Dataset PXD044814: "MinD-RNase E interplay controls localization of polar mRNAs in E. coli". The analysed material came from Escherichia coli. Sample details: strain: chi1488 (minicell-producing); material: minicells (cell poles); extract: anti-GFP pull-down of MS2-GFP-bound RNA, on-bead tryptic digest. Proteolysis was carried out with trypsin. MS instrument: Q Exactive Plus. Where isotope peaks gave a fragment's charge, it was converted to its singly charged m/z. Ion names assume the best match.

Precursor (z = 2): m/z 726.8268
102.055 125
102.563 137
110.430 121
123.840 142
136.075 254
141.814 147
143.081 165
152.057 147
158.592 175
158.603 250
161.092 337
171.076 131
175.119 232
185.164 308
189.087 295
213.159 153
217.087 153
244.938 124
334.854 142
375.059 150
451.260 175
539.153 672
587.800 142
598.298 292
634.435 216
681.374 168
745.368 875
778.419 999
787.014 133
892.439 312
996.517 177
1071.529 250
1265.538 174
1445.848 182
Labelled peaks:
ion	m/z
y5	745.368
a2	161.092
y6	892.439
b2	189.087
y4	598.298
immonium Y	136.075
y8-CH4SO	1071.529
y1	175.119
y3	451.260
y5-CH4SO	681.374
b2-H2O	171.076
immonium E	102.055
Putative peptide: STEDQFFM(ox)YLR (confidence 99%)
Mods: oxidation on M8
Theoretical neutral mass: 1451.6391 Da
Precursor mass error: -0.0 ppm
Protein match: Deoxyguanosinetriphosphate triphosphohydrolase (dgt, Q8X8Y9)
Taxon: Escherichia coli
Observed mass: 1451.639 Da
Order not shown by the fragments: S1-T2, E3-Q5, Y9-L10